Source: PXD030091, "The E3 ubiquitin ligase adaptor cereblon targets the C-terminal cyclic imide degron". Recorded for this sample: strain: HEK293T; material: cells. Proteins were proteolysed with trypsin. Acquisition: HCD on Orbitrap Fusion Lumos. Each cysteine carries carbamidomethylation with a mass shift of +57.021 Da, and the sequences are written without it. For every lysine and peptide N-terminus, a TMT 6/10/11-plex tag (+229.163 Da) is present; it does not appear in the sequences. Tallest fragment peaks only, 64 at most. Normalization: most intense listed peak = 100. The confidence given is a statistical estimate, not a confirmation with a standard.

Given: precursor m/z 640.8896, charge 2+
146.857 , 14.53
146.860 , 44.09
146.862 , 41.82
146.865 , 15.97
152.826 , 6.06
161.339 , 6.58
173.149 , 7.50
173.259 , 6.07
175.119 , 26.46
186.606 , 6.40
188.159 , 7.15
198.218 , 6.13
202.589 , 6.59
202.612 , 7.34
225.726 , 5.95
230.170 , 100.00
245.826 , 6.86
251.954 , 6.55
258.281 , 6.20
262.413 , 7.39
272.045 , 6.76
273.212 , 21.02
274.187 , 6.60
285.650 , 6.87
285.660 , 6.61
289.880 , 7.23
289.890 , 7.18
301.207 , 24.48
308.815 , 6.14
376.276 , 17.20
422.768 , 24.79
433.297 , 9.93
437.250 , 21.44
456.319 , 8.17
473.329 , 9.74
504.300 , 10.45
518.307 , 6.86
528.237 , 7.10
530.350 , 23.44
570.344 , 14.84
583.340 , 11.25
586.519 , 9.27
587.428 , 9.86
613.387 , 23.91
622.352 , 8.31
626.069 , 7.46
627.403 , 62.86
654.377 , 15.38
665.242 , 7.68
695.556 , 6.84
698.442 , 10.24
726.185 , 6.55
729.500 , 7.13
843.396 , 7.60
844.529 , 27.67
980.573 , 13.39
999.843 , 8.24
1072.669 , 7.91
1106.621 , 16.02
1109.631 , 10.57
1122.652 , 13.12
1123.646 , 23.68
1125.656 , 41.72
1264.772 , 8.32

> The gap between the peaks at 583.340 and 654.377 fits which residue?
A gap of 71.037 fits alanine (A), residue mass 71.037.

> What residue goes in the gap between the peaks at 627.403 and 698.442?
They sit 71.039 apart, and that matches alanine (A) (residue mass 71.037).

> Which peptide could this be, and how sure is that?
  APGQAPPGK	firm, 99%

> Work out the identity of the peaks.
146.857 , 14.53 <?>
146.860 , 44.09 <?>
146.862 , 41.82 <?>
146.865 , 15.97 <?>
152.826 , 6.06 <?>
161.339 , 6.58 <?>
173.149 , 7.50 <?>
173.259 , 6.07 <?>
175.119 , 26.46 <?>
186.606 , 6.40 <?>
188.159 , 7.15 <?>
198.218 , 6.13 <?>
202.589 , 6.59 <?>
202.612 , 7.34 <?>
225.726 , 5.95 <?>
230.170 , 100.00 <cleaved tag>
245.826 , 6.86 <?>
251.954 , 6.55 <?>
258.281 , 6.20 <?>
262.413 , 7.39 <?>
272.045 , 6.76 <?>
273.212 , 21.02 <a1>
274.187 , 6.60 <?>
285.650 , 6.87 <?>
285.660 , 6.61 <?>
289.880 , 7.23 <?>
289.890 , 7.18 <?>
301.207 , 24.48 <b1>
308.815 , 6.14 <?>
376.276 , 17.20 <y1>
422.768 , 24.79 <?>
433.297 , 9.93 <y2>
437.250 , 21.44 <?>
456.319 , 8.17 <?>
473.329 , 9.74 <?>
504.300 , 10.45 <?>
518.307 , 6.86 <?>
528.237 , 7.10 <?>
530.350 , 23.44 <y3>
570.344 , 14.84 <?>
583.340 , 11.25 <b4>
586.519 , 9.27 <?>
587.428 , 9.86 <?>
613.387 , 23.91 <?>
622.352 , 8.31 <?>
626.069 , 7.46 <?>
627.403 , 62.86 <y4>
654.377 , 15.38 <b5>
665.242 , 7.68 <?>
695.556 , 6.84 <?>
698.442 , 10.24 <y5>
726.185 , 6.55 <?>
729.500 , 7.13 <?>
843.396 , 7.60 <?>
844.529 , 27.67 <?>
980.573 , 13.39 <y8>
999.843 , 8.24 <?>
1072.669 , 7.91 <?>
1106.621 , 16.02 <?>
1109.631 , 10.57 <?>
1122.652 , 13.12 <?>
1123.646 , 23.68 <?>
1125.656 , 41.72 <?>
1264.772 , 8.32 <?>

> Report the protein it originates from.
Putative ATP-dependent DNA helicase DDX11-like protein 8 (DDX11L8, A8MPP1, Homo sapiens), residues 823 to 831 (shared; other genes: 1).